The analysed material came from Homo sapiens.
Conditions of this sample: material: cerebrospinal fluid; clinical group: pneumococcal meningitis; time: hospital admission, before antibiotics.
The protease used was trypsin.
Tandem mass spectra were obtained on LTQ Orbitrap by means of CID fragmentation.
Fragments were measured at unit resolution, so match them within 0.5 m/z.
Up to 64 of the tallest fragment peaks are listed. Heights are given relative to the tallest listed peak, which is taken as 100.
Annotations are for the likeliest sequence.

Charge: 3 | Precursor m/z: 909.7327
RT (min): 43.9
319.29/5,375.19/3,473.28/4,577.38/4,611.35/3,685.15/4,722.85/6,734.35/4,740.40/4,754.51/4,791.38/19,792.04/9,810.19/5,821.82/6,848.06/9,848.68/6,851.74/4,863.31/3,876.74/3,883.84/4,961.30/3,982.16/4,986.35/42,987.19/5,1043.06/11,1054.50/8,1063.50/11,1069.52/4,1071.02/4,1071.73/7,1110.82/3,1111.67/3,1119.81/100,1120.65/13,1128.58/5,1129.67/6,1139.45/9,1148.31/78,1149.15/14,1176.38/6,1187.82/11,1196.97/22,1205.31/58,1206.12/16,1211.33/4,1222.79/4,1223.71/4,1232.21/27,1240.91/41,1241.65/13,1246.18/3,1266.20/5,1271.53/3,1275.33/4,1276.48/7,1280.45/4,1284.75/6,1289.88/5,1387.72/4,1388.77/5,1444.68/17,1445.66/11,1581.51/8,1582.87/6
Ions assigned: 319.29 [b_3], 375.19 [y_3], 577.38 [y_5], 722.85 [y_12(2+)], 791.38 [y_13(2+)], 848.06 [y_14(2+)], 986.35 [y_16(2+)], 1063.50 [y_8], 1071.02 [y_18(2+)], 1119.81 [y_19(2+) or b_20(2+)], 1128.58 [b_11-H2O], 1139.45 [y_20-H2O(2+) or y_20-NH3(2+)], 1148.31 [y_20(2+)], 1205.31 [y_21(2+)], 1240.91 [y_22(2+)], 1387.72 [y_11], 1444.68 [y_12], 1445.66 [y_12 isotope], 1581.51 [y_13]
Matches: {"C(+57.02)SANGPGLYLIHGPNLYC(+57.02)YSDVEK": 0.99}
PTMs: carbamidomethylation on C1 and carbamidomethylation on C18
Monoisotopic mass: 2726.2469 Da
Backbone bonds with an ion: 12 of 23
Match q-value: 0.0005
Taxon: Homo sapiens
Residues the ladder does not order: C1-S2, G5-P6, G7-L8, Y9-L10, P14-L16, Y17-Y19, S20-D21, V22-K24